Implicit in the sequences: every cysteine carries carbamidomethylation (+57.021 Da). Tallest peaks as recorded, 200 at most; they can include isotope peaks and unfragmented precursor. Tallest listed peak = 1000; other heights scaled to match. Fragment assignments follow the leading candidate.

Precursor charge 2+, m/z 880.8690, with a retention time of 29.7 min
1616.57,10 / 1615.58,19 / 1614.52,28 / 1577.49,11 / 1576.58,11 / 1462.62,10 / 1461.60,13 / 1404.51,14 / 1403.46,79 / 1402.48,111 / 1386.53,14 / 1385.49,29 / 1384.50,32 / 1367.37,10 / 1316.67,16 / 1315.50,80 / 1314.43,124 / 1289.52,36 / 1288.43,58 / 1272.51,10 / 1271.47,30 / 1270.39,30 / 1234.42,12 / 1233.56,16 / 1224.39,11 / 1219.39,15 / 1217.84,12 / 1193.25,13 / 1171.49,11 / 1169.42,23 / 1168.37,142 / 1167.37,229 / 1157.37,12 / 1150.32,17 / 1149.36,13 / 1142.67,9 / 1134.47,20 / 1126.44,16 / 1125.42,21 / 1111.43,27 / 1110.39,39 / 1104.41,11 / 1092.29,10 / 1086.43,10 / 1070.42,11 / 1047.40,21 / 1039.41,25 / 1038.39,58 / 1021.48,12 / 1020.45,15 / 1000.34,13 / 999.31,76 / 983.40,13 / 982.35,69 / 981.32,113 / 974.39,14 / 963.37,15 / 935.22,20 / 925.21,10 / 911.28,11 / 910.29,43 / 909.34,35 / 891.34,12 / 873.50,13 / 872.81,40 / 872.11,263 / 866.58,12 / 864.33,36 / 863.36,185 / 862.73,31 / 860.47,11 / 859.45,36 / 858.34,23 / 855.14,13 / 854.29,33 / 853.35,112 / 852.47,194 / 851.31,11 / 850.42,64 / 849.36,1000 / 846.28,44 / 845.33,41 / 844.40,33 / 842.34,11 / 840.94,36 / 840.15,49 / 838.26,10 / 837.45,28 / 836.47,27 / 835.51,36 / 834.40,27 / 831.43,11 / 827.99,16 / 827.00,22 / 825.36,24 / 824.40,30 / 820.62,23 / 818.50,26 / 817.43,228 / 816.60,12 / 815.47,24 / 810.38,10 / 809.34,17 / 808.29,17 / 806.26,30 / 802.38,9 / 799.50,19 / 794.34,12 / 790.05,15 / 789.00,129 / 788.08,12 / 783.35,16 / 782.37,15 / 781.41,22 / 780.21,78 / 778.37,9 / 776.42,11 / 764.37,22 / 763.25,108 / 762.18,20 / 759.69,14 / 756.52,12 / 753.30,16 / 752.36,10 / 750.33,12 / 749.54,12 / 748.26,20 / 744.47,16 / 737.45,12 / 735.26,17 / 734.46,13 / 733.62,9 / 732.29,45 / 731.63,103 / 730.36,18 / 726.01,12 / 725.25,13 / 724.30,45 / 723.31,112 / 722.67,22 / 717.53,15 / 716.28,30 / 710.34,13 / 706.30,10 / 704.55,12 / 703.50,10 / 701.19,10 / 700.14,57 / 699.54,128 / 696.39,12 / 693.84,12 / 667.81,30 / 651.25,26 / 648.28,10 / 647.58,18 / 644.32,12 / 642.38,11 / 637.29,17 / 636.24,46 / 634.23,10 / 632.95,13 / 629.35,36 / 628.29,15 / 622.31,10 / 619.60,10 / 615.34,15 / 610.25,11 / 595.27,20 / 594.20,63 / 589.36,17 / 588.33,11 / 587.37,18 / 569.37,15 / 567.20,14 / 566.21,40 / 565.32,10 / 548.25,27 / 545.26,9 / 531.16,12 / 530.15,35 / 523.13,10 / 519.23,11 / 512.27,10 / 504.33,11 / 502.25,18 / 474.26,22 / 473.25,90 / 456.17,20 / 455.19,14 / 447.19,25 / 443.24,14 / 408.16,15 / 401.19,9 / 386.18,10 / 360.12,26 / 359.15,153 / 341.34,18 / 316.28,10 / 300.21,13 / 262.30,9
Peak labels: 359.15 y3 +PDK | 473.25 y4 +N | 636.24 y5 +Y | 723.31 y6 +S | 852.47 y7 +E | 981.32 y8 +E | 1110.39 y9 +E | 1167.37 y10 +G | 1314.43 y11 +F | 731.63 y12 2+ +M[Oxidation] | 789.00 y13 2+ +D | 824.40 y14 2+ +A | 447.19 b4 | 594.20 b5 +F | 651.25 b6 +G | 780.21 b7 +E | 909.34 b8 +E | 1038.39 b9 +E | 1125.42 b10 +S | 1288.43 b11 +Y | 1402.48 b12 +N | 1614.52 b14 +PD | 762.18 b7-H2O | 763.25 b7-NH3 | 1270.39 b11-H2O | 1384.50 b12-H2O | 566.21 a5 | 872.11 p-H2O 2+ | 360.12 y3 isotope | 474.26 y4 isotope | 595.27 b5 isotope | 637.29 y5 isotope | 724.30 y6 isotope | 764.37 b7-NH3 isotope | 781.41 b7 isotope | 853.35 y7 isotope | 982.35 y8 isotope | 1039.41 b9 isotope | 1111.43 y9 isotope | 1126.44 b10 isotope | 1168.37 y10 isotope | 1271.47 b11-H2O isotope | 1289.52 b11 isotope | 1315.50 y11 isotope | 1403.46 b12 isotope | 1615.58 b14 isotope
Assignment: LADM[Oxidation]FGEEESYNPDK
Confidence: 99%
Modifications: oxidation on M4; Theoretical neutral mass: 1759.7247 Da; Error: -0.7 ppm; Backbone bonds with an ion: 13 of 14; Measured neutral mass: 1759.723 Da; Specificity: one end was not made by the enzyme; Order taken from the database: P13-D14

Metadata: Experimental condition: run type: standard; material: synthetic tryptic peptide pool. Spectra were acquired by CID fragmentation; the instrument was Orbitrap Fusion ETD. Expect fragment mass errors of up to 0.5 m/z. These are synthetic peptides, not a digest.